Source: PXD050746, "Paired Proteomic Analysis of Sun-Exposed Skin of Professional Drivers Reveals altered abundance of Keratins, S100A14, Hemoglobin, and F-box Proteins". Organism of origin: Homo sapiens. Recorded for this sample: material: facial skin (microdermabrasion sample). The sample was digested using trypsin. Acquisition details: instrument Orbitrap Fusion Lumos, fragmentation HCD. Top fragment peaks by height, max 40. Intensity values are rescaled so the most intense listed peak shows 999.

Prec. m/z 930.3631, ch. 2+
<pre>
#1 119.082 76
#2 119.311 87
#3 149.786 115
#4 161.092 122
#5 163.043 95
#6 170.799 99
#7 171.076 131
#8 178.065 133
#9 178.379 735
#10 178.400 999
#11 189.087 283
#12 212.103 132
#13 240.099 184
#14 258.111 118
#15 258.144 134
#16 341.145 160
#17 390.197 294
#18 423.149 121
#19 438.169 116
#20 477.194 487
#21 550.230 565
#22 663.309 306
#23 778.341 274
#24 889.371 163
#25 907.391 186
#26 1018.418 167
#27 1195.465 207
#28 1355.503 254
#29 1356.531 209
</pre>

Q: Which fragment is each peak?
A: y3 +NEK (390.197); y4 +C(+57.02) (550.230); y5 +L (663.309); y6 +D (778.341); y7 +E (907.391); y9 +C(+57.02)Q (1195.465); y10 +C(+57.02) (1355.503); b2 +TS (189.087); y2-H2O (258.144); y7-H2O (889.371); y8-NH3 (1018.418); b2-H2O (171.076); b3-H2O (258.111); a2 (161.092)

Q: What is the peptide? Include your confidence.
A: TSSTQC(+57.02)C(+57.02)QEDLC(+57.02)NEK
Reliability: almost certain
Alternatives: nothing close

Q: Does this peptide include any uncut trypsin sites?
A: There are none.

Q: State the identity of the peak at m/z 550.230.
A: m/z 550.230 = y4; the last 4 residues (CNEK), charge 1+.